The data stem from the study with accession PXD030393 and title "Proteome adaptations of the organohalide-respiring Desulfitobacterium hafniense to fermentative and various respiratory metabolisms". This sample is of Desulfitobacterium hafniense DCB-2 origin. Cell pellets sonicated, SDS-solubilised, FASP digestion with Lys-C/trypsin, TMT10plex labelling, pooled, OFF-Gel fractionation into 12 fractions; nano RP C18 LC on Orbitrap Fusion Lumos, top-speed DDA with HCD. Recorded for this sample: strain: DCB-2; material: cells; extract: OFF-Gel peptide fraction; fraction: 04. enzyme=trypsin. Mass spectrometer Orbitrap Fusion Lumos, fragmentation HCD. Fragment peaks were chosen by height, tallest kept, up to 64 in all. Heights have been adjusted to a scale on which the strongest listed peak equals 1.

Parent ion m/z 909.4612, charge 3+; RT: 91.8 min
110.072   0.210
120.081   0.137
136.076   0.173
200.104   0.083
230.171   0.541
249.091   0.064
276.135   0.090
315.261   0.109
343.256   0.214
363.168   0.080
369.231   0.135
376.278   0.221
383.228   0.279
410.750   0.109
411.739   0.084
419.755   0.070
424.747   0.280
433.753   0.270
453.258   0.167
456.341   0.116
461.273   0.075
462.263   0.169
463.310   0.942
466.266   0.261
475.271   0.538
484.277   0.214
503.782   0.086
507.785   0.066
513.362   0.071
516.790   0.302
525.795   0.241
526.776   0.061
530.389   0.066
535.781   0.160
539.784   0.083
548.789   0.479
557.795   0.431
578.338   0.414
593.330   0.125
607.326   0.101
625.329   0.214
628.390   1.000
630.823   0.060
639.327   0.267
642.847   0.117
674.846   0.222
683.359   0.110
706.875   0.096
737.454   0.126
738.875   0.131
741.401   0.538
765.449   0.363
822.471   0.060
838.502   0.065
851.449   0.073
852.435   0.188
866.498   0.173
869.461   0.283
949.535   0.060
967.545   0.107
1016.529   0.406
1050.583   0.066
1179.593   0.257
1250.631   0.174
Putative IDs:
* [+229.1629]-IIGDHTTM[+15.9949]YAQAYFQYDSK[+229.1629], 99%
Calculated mass: 2725.3463 Da | Precursor mass error: +5.7 ppm | Explained intensity: 78% | Backbone bonds with an ion: 18 of 18 | From protein: Pyruvate:ferredoxin oxidoreductase (Dhaf_0054, B8FY18)
Assigned peaks:
110.072   0.210 [Imm-H]
120.081   0.137 [Imm-F]
136.076   0.173 [Imm-Y]
200.104   0.083 [internal AQ]
230.171   0.541 [tag ion]
249.091   0.064 [internal TM[+15.9949]]
276.135   0.090 [internal FQ]
315.261   0.109 [a1]
343.256   0.214 [b1]
363.168   0.080 [internal YAQ]
369.231   0.135 [?]
376.278   0.221 [y1]
383.228   0.279 [b5++]
410.750   0.109 [?]
411.739   0.084 [?]
419.755   0.070 [?]
424.747   0.280 [b6-H2O++]
433.753   0.270 [b6++]
453.258   0.167 [?]
456.341   0.116 [b2]
461.273   0.075 [?]
462.263   0.169 [?]
463.310   0.942 [y2]
466.266   0.261 [?]
475.271   0.538 [b7-H2O++]
484.277   0.214 [b7++]
503.782   0.086 [?]
507.785   0.066 [?]
513.362   0.071 [b3]
516.790   0.302 [?]
525.795   0.241 [?]
526.776   0.061 [?]
530.389   0.066 [?]
535.781   0.160 [?]
539.784   0.083 [?]
548.789   0.479 [b8-H2O++]
557.795   0.431 [b8++]
578.338   0.414 [y3]
593.330   0.125 [?]
607.326   0.101 [?]
625.329   0.214 [?]
628.390   1.000 [b4]
630.823   0.060 [?]
639.327   0.267 [b9++]
642.847   0.117 [?]
674.846   0.222 [b10++]
683.359   0.110 [?]
706.875   0.096 [?]
737.454   0.126 [a5]
738.875   0.131 [b11++]
741.401   0.538 [y4]
765.449   0.363 [b5]
822.471   0.060 [?]
838.502   0.065 [a6]
851.449   0.073 [y5-H2O]
852.435   0.188 [y5-NH3]
866.498   0.173 [b6]
869.461   0.283 [y5]
949.535   0.060 [b7-H2O]
967.545   0.107 [b7]
1016.529   0.406 [y6]
1050.583   0.066 [b8-CH4SO]
1179.593   0.257 [y7]
1250.631   0.174 [y8]